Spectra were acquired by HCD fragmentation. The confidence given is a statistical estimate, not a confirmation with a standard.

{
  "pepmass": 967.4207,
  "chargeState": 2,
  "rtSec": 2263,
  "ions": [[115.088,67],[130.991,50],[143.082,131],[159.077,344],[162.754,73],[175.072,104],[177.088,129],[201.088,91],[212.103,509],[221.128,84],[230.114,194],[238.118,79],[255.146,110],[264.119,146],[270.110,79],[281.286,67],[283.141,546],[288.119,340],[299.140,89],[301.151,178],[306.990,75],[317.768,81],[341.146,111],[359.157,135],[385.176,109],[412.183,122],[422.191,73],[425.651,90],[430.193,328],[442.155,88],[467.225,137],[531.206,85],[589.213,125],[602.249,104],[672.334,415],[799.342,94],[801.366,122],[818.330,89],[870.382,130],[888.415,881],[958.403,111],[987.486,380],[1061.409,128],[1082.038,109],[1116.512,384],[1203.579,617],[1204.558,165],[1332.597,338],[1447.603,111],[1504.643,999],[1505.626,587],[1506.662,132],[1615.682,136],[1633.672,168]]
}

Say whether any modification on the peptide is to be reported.
No reportable modification.

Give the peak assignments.
| m/z | ion |
|---|---|
| 177.088 | y2+ +SA |
| 264.119 | y3+ +S |
| 422.191 | y5+ +SA |
| 672.334 | y7+ +HL |
| 801.366 | y8+ +E |
| 888.415 | y9+ +S |
| 987.486 | y10+ +V |
| 1116.512 | y11+ +E |
| 1332.597 | y13+ +ES |
| 1447.603 | y14+ +D |
| 1504.643 | y15+ +G |
| 1633.672 | y16+ +E |
| 143.082 | b2+ +AA |
| 230.114 | b3+ +S |
| 301.151 | b4+ +A |
| 430.193 | b5+ +E |
| 602.249 | b7+ +GD |
| 818.330 | b9+ +ES |
| 159.077 | y2-H2O+ |
| 870.382 | y9-H2O+ |
| 1615.682 | y16-H2O+ |
| 212.103 | b3-H2O+ |
| 283.141 | b4-H2O+ |
| 412.183 | b5-H2O+ |
| 115.088 | a2+ |
| 958.403 | prec-H2O++ |
| 175.072 | int. SS |
| 201.088 | int. AE |
| 270.110 | int. SAE-H2O |
| 288.119 | int. SAE |
| 359.157 | int. ASAE |
| 467.225 | int. SEHL |

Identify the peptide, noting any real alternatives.
AASAEGDESEVSEHLSASSA (99%)